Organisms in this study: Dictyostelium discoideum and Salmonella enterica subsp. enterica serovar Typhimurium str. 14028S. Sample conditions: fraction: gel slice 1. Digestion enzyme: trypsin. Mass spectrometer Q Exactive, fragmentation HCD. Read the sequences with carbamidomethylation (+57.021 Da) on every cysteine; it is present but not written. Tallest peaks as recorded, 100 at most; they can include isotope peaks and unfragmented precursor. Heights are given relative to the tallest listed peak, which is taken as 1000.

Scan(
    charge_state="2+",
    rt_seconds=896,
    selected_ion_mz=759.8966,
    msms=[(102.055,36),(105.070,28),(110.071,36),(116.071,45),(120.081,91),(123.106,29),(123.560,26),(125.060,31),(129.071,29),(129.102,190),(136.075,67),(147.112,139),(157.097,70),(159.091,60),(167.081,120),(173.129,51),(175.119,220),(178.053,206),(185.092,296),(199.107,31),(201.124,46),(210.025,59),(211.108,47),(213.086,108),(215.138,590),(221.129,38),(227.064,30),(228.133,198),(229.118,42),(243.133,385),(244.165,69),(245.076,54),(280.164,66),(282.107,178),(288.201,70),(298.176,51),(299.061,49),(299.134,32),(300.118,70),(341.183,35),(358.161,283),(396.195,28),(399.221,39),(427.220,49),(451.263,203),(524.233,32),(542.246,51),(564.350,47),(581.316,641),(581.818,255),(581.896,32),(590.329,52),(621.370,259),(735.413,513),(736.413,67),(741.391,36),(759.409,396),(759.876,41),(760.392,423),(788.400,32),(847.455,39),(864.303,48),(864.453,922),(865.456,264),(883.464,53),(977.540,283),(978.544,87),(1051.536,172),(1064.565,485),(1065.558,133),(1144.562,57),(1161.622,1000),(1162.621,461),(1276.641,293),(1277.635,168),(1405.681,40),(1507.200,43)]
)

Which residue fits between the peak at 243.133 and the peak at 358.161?
Between the peaks lies a gap of 115.028, matching aspartate (D), for which the residue mass is 115.027.

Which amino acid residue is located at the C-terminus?
R, that is, arginine.

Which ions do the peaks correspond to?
[(102.055, "E immonium"), (136.075, "Y immonium"), (157.097, "internal PS-CO"), (167.081, "internal PS-H2O"), (173.129, "internal SI-CO"), (175.119, "y1+"), (185.092, "internal PS"), (201.124, "internal SI"), (213.086, "internal DP"), (215.138, "a2+"), (227.064, "internal ED-H2O"), (243.133, "b2+"), (245.076, "internal ED"), (280.164, "internal PSI-H2O"), (282.107, "internal DPS-H2O"), (288.201, "y2+"), (298.176, "internal PSI"), (300.118, "internal DPS"), (358.161, "b3+"), (427.220, "internal PSIE"), (451.263, "y3+"), (524.233, "b5-H2O+"), (542.246, "b5+"), (564.350, "y4+"), (581.316, "y10++"), (581.818, "y10++ iso1"), (621.370, "y5+"), (735.413, "y6+"), (736.413, "y6+ iso1"), (864.453, "y7+"), (865.456, "y7+ iso1"), (977.540, "y8+"), (978.544, "y8+ iso1"), (1064.565, "y9+"), (1161.622, "y10+"), (1162.621, "y10+ iso1"), (1276.641, "y11+"), (1277.635, "y11+ iso1"), (1405.681, "y12+")]

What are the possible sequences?
IEDPSIENGIYIR (confidence 0.99)